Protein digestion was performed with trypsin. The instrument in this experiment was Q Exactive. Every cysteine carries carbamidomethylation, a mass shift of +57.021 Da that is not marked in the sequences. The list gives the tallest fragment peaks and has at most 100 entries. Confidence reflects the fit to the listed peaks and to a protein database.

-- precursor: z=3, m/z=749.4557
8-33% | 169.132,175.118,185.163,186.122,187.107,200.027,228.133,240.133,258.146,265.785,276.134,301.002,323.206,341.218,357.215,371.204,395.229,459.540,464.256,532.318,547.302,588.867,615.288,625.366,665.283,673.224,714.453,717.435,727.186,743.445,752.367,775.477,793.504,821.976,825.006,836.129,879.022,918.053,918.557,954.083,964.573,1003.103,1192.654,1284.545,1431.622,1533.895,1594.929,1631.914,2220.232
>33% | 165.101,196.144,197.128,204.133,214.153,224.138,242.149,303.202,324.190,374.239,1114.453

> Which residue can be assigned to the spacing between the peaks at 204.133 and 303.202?
Taking the difference yields 99.069, in agreement with valine (V), residue mass 99.068.

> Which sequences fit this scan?
1. QLVASVVLEQRPLVQLVAVGK - secure

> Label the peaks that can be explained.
{"204.133": "y2", "303.202": "y3", "374.239": "y4", "714.453": "y7", "775.477": "y14^2", "825.006": "y15^2", "918.053": "y17^2", "1003.103": "y19^2", "242.149": "b2", "341.218": "b3", "717.435": "b13^2", "186.122": "y2-18", "187.107": "y2-17", "357.215": "y4-17", "224.138": "b2-18", "323.206": "b3-18", "324.190": "b3-17", "395.229": "b4-17", "821.976": "b15-18^2", "879.022": "b16-17^2", "214.153": "a2", "743.445": "prec-18^3", "228.133": "internal VQ", "240.133": "internal VAS-18", "258.146": "internal VAS", "918.557": "y17^2+i"}

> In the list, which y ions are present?
y2, y3, y4, y7, y14, y15, y17 and y19.

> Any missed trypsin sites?
The peptide contains none.